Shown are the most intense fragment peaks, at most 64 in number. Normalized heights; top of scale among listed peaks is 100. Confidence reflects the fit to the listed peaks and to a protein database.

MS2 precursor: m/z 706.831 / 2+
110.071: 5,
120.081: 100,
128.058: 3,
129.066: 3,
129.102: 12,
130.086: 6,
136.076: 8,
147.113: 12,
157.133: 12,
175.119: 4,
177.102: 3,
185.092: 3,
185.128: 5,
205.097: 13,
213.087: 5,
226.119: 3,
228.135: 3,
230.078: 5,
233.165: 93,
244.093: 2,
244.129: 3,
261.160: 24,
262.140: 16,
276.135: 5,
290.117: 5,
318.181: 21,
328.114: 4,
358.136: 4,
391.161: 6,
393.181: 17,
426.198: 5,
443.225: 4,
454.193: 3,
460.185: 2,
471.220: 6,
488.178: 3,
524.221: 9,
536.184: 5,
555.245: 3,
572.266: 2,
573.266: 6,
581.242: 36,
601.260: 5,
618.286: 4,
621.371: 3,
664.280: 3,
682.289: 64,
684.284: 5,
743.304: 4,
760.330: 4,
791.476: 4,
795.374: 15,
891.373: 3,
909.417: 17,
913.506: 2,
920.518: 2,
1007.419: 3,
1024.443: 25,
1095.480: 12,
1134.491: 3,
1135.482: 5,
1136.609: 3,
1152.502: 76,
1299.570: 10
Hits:
- LFGADNITGMMDK (prob. 0.99)
Measured neutral mass: 1411.647 Da
Peak labels: y1 (147.113); y2 (262.140); y3 (393.181); y4 (524.221); y5 (581.242); y6 (682.289); y7 (795.374); y8 (909.417); y9 (1024.443); y10 (1095.480); y11 (1152.502); y12 (1299.570); b2 (261.160); b3 (318.181); b6 (618.286); y1-H2O (129.102); y1-NH3 (130.086); y2-H2O (244.129); y6-H2O (664.280); y9-NH3 (1007.419); y11-NH3 (1135.482); b6-NH3 (601.260); b11-NH3 (1134.491); a2 (233.165); int(GA) (129.066); int(FG-CO) (177.102); int(FG) (205.097); int(NI) (228.135); int(DN) (230.078); int(GAD) (244.093); int(FGA) (276.135); int(TGM) (290.117); int(GADN) (358.136); int(FGAD) (391.161); imm(F) (120.081)

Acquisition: Digestion: trypsin. Instrument used: Orbitrap Exploris 480. Fragmentation used: HCD.